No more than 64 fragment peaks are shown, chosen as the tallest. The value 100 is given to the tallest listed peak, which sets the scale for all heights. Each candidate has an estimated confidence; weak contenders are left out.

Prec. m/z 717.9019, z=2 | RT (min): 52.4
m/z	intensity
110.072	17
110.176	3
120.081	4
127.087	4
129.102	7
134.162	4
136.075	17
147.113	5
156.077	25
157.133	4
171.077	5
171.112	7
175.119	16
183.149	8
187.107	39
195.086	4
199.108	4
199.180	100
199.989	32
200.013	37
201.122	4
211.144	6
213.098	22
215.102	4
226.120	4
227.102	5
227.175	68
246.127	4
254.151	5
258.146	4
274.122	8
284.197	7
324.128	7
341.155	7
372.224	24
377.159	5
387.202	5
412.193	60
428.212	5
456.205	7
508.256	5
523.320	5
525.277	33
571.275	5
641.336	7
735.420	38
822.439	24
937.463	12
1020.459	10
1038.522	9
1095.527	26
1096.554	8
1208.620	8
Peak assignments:
110.072,imm H
156.077,y1
171.112,int(LG)
183.149,int(PI-CO)
195.086,y2-H2O
199.180,a2
211.144,int(PI)
213.098,y2
227.175,b2
284.197,int(LLG)
324.128,y3-NH3
341.155,y3
412.193,y4
508.256,y5-NH3
523.320,int(PIIAQ)
525.277,y5
735.420,y7
822.439,y8
937.463,y9
1038.522,y10
1095.527,y11
1208.620,y12
Potential peptides:
- LLLGTDSPIIAQGH [99%]
Chemical formula: C64H107N17O20
Calculated mass: 1433.7878 Da
Bonds covered: 11 of 13
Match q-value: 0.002
Protein match: Aspartate aminotransferase (LOC727622, A0A7M7MV57)
Residues: 85-98
Order not fixed by the main ion series: P8-I9

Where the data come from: The sample was taken from Apis mellifera. enzyme=trypsin. Measurements were performed with Q Exactive as the instrument.